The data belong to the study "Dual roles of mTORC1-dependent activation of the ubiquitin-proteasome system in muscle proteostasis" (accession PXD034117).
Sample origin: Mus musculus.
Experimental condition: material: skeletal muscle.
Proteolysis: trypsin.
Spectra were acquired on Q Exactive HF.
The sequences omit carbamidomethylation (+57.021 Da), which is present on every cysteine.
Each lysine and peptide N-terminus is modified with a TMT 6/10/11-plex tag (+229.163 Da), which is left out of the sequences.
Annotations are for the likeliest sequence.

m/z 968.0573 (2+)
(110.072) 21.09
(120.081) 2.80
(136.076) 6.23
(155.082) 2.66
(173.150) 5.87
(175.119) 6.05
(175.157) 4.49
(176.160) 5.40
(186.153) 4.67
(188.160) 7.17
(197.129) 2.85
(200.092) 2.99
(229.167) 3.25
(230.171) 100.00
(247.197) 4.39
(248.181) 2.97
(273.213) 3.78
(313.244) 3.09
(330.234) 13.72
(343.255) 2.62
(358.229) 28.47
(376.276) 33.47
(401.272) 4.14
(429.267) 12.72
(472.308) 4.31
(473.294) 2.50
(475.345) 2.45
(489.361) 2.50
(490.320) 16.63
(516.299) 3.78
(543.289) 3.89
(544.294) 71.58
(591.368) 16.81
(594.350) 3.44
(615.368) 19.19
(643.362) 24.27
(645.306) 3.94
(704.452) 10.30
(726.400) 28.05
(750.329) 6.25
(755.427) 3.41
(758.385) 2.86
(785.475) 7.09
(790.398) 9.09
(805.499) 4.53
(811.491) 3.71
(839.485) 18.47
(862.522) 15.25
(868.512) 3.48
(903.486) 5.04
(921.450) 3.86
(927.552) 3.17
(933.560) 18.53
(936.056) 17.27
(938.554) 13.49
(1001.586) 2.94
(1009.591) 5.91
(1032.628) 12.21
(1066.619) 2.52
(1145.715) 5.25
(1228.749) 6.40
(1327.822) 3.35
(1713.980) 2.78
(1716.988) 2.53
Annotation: y(1) +K (376.28), y(2) +N (490.32), y(3) +T (591.37), y(4) +L (704.45), y(5) +T (805.50), y(6) +G (862.52), y(7) +A (933.56), y(8) +V (1032.63), y(9) +I (1145.72), b(1) +Q (358.23), b(2) +A (429.27), b(3) +D (544.29), b(4) +V (643.36), b(5) +M(+15.99) (790.40), b(6) +I (903.49), y(2)-18 (472.31), y(2)-17 (473.29), y(10)-64 (1228.75), y(11)-64 (1327.82), b(5)-64 (726.40), b(6)-64 (839.49), b(7)-64 (938.55), b(8)-64 (1009.59), b(9)-64 (1066.62), a(1) (330.23), a(2) (401.27), a(3) (516.30), a(4) (615.37), precursor-64(2+) (936.06), whole tag (230.17)
Candidates, best first:
1. QADVM(+15.99)IVAGTLTNK [very strong, 99%]
Modifications: oxidation on M5 | Formula: C78[13C]8H149N19[15N]2O26S | Monoisotopic mass: 1934.0912 Da | Error: +4.5 ppm | Measured neutral mass: 1934.100 Da | Order not shown by the fragments: none